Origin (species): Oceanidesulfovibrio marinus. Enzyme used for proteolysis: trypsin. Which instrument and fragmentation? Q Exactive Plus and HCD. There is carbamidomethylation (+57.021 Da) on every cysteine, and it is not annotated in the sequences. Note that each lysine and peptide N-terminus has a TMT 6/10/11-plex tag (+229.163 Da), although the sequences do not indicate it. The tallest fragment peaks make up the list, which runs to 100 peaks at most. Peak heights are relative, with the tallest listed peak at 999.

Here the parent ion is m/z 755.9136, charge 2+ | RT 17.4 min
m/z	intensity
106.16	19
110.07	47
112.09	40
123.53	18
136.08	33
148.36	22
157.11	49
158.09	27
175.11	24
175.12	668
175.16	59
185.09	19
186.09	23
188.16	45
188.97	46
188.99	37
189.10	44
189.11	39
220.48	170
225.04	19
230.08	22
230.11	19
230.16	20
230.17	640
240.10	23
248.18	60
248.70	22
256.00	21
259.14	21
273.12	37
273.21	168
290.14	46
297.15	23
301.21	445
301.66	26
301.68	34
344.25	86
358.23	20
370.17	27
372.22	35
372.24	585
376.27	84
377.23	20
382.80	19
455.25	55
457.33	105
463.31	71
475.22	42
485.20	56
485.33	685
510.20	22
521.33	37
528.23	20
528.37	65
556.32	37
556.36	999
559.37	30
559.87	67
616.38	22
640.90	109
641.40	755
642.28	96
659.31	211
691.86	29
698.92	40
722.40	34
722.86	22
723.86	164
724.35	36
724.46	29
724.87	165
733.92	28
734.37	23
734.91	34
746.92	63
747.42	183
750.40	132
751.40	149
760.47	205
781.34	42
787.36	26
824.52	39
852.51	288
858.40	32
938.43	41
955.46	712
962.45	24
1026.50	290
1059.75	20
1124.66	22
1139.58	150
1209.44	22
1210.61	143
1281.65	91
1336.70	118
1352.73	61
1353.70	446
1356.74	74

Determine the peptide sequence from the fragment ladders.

Precursor: m/z 755.9136; charge: 2+; neutral mass: 1509.813 Da.

Reading the y ions from the C-terminus, with water plus a proton (19.018) as the start:
y1 175.12: +156.10 = R
y2 290.14: +115.02 = D
y4 475.22: +185.08 = a gap that could be A + N, or G + Q
y6 659.31: +184.09 = a gap that could be P + S
y7 787.36: +128.05 = Q
y8 858.40: +71.04 = A
y9 955.46: +97.06 = P
y10 1026.50: +71.04 = A
y11 1139.58: +113.08 = L/I
y12 1210.61: +71.03 = A
MH+ exceeds the last y ion by 300.21, corresponding to A with the terminal +229.16

Start at 1.007 (a proton) and follow the b series from the N-terminus:
b1 301.21: +300.20 = A with the terminal +229.16
b2 372.24: +71.03 = A
b3 485.33: +113.09 = L/I
b4 556.36: +71.03 = A
b6 724.46: +168.10 = a gap that could be A + P
b7 852.51: +128.05 = Q
b(n) 1336.70: +484.19 = a gap of unknown composition
Between the last b ion and the whole peptide (MH+ - H2O): 156.11 = R

Partial sequence: AALAPAQ<184.09><185.08>DR. L = Leu or Ile.

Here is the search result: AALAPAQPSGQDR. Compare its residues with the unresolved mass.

PS weighs 184.085, for the gap of 184.09.
GQ weighs 185.080, for the gap of 185.08.
The peptide's calculated mass is 1509.810 Da.

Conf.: 99%
Peak assignments:
m/z 112.09: immonium R-NH3
m/z 157.11: y1-H2O
m/z 158.09: y1-NH3
m/z 175.12: y1
m/z 185.09: int PS
m/z 186.09: int GQ
m/z 230.17: whole tag
m/z 273.12: y2-NH3
m/z 273.21: a1
m/z 290.14: y2
m/z 297.15: int PAQ
m/z 301.21: b1
m/z 344.25: a2
m/z 370.17: int QPSG
m/z 372.24: b2
m/z 457.33: a3
m/z 475.22: y4
m/z 485.20: int PSGQD
m/z 485.33: b3
m/z 528.37: a4
m/z 556.36: b4
m/z 642.28: y6-NH3
m/z 659.31: y6
m/z 724.46: b6
m/z 787.36: y7
m/z 824.52: a7
m/z 852.51: b7
m/z 858.40: y8
m/z 938.43: y9-NH3
m/z 955.46: y9
m/z 1026.50: y10
m/z 1139.58: y11
m/z 1210.61: y12
m/z 1336.70: b12